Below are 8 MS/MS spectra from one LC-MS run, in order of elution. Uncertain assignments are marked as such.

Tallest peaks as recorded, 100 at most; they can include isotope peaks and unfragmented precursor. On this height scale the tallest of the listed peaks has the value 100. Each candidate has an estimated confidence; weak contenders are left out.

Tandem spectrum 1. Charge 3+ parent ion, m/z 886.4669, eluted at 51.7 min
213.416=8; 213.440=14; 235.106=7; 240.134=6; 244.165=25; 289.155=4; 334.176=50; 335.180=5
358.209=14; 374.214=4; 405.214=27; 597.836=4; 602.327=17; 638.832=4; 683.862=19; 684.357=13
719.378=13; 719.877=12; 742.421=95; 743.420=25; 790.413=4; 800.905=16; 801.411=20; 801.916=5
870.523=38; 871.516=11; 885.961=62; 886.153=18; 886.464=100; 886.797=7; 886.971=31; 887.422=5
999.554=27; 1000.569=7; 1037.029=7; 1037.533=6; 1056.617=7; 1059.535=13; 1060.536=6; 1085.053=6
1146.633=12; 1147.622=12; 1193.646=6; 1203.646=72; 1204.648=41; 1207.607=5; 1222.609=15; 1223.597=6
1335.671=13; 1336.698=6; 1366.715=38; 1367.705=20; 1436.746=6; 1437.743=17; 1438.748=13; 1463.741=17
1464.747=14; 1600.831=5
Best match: FVRVEGQWGYIQHAESGKIINPK selected as M+1 (prob. 0.85)
Bonds covered: 8 of 22; Protein match: Uncharacterized protein (DPMN_089093, A0A9D4KVR5); Residues: 45-67; Organism: Dreissena polymorpha; Observed mass: 2656.379 Da (M+1 peak)
Fragment matches: [(334.18, "int(GYI)"), (405.21, "int(YIQ)"), (244.17, "y2"), (801.41, "b13++ iso1"), (1463.74, "b12"), (800.91, "b13++"), (1222.61, "b10"), (358.21, "y3"), (1464.75, "b12 iso1"), (1059.54, "b9"), (1335.67, "b11"), (1056.62, "y10"), (1037.03, "b18++"), (1060.54, "b9 iso1"), (1085.05, "b19-NH3++"), (1037.53, "b18++ iso1"), (1193.65, "y11"), (335.18, "int(GYI) iso1"), (1600.83, "b13"), (801.92, "b13++ iso2")]

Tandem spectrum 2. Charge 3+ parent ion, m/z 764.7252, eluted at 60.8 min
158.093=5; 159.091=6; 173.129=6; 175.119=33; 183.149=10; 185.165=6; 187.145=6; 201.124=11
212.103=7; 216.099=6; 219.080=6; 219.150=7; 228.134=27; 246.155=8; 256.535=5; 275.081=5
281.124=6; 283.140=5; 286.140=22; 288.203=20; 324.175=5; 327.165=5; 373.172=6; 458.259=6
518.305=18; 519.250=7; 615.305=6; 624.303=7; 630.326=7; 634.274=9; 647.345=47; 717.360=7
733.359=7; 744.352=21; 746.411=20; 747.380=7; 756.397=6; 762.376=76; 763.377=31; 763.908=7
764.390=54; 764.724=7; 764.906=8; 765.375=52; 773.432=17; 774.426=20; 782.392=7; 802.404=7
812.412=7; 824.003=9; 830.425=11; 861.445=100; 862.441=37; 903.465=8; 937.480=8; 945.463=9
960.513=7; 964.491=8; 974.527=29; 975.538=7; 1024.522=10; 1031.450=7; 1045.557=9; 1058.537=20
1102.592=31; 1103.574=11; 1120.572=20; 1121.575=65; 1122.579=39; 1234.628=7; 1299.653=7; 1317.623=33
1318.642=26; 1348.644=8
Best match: LGDSLDKTIDMGAIVDESQRK selected as M+1 (prob. 0.99)
Bonds covered: 13 of 20; Observed mass: 2291.154 Da (M+1 peak)
Fragment matches: [(861.45, "y7"), (762.38, "y6"), (764.39, "precursor+++"), (647.35, "y5"), (862.44, "y7 iso1"), (1317.62, "b13"), (763.38, "y6 iso1"), (1102.59, "y10"), (974.53, "y8"), (286.14, "b3"), (744.35, "y6-H2O"), (1058.54, "b10"), (518.31, "y4"), (201.12, "int(SL)"), (830.43, "b8"), (1045.56, "y9"), (1348.64, "y12"), (903.47, "y16++"), (975.54, "y8 iso1"), (812.41, "b8-H2O"), (764.72, "precursor+++ iso1"), (630.33, "y5-NH3"), (756.40, "b15-H2O++"), (216.10, "int(SQ)"), (458.26, "int(LDKT)"), (373.17, "b4"), (173.13, "int(SL-CO)"), (324.18, "y5++")]

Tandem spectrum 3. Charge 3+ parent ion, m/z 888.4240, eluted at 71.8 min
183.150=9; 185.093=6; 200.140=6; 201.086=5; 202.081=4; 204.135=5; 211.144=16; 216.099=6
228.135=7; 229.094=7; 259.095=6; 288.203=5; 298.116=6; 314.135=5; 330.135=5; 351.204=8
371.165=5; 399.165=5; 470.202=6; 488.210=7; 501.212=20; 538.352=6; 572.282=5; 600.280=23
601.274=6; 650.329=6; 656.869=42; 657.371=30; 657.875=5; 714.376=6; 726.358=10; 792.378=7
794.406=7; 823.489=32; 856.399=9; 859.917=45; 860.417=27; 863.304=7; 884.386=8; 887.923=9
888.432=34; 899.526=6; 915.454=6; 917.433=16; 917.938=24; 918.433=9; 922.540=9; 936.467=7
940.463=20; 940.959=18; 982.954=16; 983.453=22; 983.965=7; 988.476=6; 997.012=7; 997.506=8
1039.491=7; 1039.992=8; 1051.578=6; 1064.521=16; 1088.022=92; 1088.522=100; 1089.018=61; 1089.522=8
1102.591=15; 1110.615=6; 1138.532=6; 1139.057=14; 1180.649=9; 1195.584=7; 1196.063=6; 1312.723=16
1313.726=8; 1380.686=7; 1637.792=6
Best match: ASNNTPLMDMC[Carbamidomethyl]DGQVEQVLRVER selected as M+1 (prob. 0.99)
Bonds covered: 11 of 22; Protein match: Uncharacterized protein (DPMN_118691, A0A9D4JRB3); Residues: 321-343; Organism: Dreissena polymorpha; Observed mass: 2662.250 Da (M+1 peak)
Fragment matches: [(1088.52, "y18++ iso1"), (1088.02, "y18++"), (1089.02, "y18++ iso2"), (859.92, "y14++"), (656.87, "y11++"), (657.37, "y11++ iso1"), (860.42, "y14++ iso1"), (917.94, "y15++ iso1"), (983.45, "y16++ iso1"), (1312.72, "y11"), (917.43, "y15++"), (982.95, "y16++"), (918.43, "y15++ iso2"), (1313.73, "y11 iso1"), (1039.99, "y17++ iso1"), (1089.52, "y18++ iso3"), (1195.58, "y20++"), (488.21, "b5"), (1039.49, "y17++"), (794.41, "y13++"), (1138.53, "y19++"), (1110.62, "y9-NH3"), (470.20, "b5-H2O"), (714.38, "y12++"), (899.53, "y7"), (657.88, "y11++ iso2")]

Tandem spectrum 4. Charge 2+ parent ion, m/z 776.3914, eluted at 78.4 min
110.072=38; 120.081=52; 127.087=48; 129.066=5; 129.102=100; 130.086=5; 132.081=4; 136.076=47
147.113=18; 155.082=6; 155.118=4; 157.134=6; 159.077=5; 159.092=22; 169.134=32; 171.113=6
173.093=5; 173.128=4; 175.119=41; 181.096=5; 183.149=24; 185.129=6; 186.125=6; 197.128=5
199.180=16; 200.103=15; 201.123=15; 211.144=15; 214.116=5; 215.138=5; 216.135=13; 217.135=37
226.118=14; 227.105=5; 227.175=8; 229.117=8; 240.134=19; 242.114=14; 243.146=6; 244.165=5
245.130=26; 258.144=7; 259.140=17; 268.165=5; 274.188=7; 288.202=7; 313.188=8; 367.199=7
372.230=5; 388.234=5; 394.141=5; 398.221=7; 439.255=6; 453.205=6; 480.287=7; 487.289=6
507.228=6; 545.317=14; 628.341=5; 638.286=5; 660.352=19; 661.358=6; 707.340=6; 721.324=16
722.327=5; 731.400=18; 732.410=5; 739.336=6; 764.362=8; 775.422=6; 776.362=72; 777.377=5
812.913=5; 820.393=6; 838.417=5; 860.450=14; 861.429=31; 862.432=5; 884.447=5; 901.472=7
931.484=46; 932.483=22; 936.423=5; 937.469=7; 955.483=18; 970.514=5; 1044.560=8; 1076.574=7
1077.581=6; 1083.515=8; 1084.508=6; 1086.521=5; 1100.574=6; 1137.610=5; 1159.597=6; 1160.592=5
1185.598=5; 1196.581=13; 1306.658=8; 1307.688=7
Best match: LMFDIAEATGVEVR selected as M+1 (prob. 0.90)
Bonds covered: 8 of 13; Protein match: Fibronectin type III-like domain-containing protein (DPMN_050007, A0A9D4HLU8); Residues: 104-117; Organism: Dreissena polymorpha; Observed mass: 1550.768 Da (M+1 peak)
Fragment matches: [(120.08, "imm(F)"), (931.48, "y9"), (175.12, "y1"), (217.14, "a2"), (245.13, "b2"), (932.48, "y9 iso1"), (240.13, "int(TGV-H2O)"), (731.40, "y7"), (860.45, "y8"), (1044.56, "y10"), (1306.66, "y12"), (258.14, "int(TGV)"), (274.19, "y2"), (507.23, "b4"), (820.39, "b7"), (1159.60, "y11"), (1160.59, "y11 iso1"), (732.41, "y7 iso1"), (394.14, "int(MFD)")]

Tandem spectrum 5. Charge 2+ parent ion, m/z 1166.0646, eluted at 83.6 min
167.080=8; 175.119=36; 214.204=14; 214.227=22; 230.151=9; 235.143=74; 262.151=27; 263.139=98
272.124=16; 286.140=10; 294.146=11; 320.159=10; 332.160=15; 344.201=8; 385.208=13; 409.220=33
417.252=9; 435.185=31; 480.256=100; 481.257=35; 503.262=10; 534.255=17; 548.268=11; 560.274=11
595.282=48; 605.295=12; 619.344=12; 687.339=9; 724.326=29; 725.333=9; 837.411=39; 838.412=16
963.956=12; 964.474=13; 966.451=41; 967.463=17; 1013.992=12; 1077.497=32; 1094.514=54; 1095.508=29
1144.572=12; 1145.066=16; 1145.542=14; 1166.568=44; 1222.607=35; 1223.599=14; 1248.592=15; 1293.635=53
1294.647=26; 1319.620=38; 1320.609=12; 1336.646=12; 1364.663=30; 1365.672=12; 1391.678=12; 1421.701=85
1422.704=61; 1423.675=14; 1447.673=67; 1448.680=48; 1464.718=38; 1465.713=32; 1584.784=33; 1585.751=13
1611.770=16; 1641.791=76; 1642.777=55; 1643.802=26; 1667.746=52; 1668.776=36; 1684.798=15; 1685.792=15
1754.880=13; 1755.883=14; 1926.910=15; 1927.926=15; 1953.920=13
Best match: no peptide assigned
Observed mass: 2330.115 Da

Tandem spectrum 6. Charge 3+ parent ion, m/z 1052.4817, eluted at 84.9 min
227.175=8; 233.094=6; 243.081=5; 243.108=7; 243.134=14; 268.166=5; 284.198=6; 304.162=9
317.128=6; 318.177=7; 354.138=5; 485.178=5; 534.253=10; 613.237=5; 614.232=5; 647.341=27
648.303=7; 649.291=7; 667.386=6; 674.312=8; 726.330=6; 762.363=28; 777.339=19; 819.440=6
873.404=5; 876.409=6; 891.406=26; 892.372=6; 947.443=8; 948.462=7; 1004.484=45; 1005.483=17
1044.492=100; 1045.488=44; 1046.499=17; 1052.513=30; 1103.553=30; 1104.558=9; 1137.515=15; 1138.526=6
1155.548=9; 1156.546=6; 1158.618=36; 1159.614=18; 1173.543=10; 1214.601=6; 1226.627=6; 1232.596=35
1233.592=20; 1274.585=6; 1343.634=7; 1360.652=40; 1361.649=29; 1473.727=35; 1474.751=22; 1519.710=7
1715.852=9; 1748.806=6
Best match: QGMFPSNFVEIIEEGDSTEPAVENTEER selected as M+1 (prob. 0.90)
Bonds covered: 11 of 27; Protein match: SH3 domain-containing protein (DPMN_053807, A0A9D4CMT1); Residues: 130-157; Organism: Dreissena polymorpha; Observed mass: 3154.423 Da (M+1 peak)
Fragment matches: [(1044.49, "y9"), (1045.49, "y9 iso1"), (1232.60, "b11-H2O"), (1233.59, "b11-H2O iso1"), (777.34, "y6"), (1046.50, "y9 iso2"), (1137.52, "b10"), (1173.54, "y10"), (534.25, "y4"), (304.16, "y2"), (947.44, "y8"), (674.31, "int(PSNFVE)"), (648.30, "y5"), (892.37, "b8-NH3"), (1138.53, "b10 iso1"), (1274.59, "y11"), (876.41, "y7"), (317.13, "b3"), (268.17, "int(PAV)")]

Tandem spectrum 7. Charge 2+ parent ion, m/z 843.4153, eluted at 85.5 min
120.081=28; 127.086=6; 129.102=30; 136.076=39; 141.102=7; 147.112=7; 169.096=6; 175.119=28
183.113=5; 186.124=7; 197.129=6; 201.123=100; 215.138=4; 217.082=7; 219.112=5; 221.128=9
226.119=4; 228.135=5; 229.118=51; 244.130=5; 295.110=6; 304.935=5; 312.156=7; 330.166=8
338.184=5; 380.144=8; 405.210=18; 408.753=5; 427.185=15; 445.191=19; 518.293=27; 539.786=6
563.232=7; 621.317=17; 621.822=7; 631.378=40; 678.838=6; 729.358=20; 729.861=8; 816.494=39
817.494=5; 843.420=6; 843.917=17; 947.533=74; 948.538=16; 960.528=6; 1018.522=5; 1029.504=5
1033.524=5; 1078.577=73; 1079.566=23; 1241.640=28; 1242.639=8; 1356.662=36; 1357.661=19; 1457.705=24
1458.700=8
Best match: DLTDYMMK[Carbamidomethyl]ILTER (prob. 0.75)
Observed mass: 1684.816 Da
Fragment matches: [(201.12, "a2"), (947.53, "y7"), (1078.58, "y8"), (229.12, "b2"), (631.38, "y5"), (816.49, "y6"), (136.08, "imm(Y)"), (1356.66, "y10"), (175.12, "y1"), (1241.64, "y9"), (518.29, "y4"), (1457.71, "y11"), (729.36, "y11++"), (445.19, "b4"), (1357.66, "y10 iso1"), (405.21, "y3"), (621.32, "y9++"), (948.54, "y7 iso1"), (427.19, "b4-H2O"), (1458.70, "y11 iso1"), (330.17, "b3"), (1242.64, "y9 iso1"), (380.14, "int(TDY)"), (729.86, "y11++ iso1"), (621.82, "y9++ iso1"), (217.08, "int(TD)"), (312.16, "b3-H2O"), (843.42, "precursor++"), (678.84, "y10++"), (539.79, "y8++"), (197.13, "int(LT-H2O)"), (295.11, "int(YM)"), (408.75, "y6++"), (817.49, "y6 iso1"), (215.14, "int(LT)")]

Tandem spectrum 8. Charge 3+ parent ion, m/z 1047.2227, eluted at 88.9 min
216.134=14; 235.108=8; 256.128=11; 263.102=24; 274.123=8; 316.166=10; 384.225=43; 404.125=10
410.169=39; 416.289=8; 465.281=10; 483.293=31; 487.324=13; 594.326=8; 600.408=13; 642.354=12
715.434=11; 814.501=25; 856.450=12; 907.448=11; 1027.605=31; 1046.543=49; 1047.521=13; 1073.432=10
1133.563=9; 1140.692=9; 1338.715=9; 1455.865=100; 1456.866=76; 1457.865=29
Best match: FDFLC[Carbamidomethyl]ENFQPASKVPAFLNVVDIAGLVK selected as M+1 (prob. 0.90)
Bonds covered: 11 of 27; Protein match: Obg-like ATPase 1 (DPMN_128752, A0A9D4H1F8); Residues: 71-98; Organism: Dreissena polymorpha; Observed mass: 3138.646 Da (M+1 peak)
Fragment matches: [(1455.87, "y14"), (1456.87, "y14 iso1"), (384.23, "int(PASK)"), (410.17, "b3"), (1027.61, "y10"), (483.29, "int(PASKV)"), (1457.87, "y14 iso2"), (814.50, "y8"), (263.10, "b2"), (216.13, "int(SK)"), (600.41, "y6"), (487.32, "y5"), (256.13, "int(PAS)"), (715.43, "y7"), (316.17, "int(PAF)"), (404.13, "int(C[Carbamidomethyl]EN)"), (1073.43, "b8"), (1140.69, "y11"), (235.11, "a2"), (416.29, "y4"), (274.12, "int(LC[Carbamidomethyl])")]

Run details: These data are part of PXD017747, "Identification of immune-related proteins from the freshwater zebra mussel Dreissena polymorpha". Material from Dreissena polymorpha was analysed. Digest: trypsin. MS used: Q Exactive HF.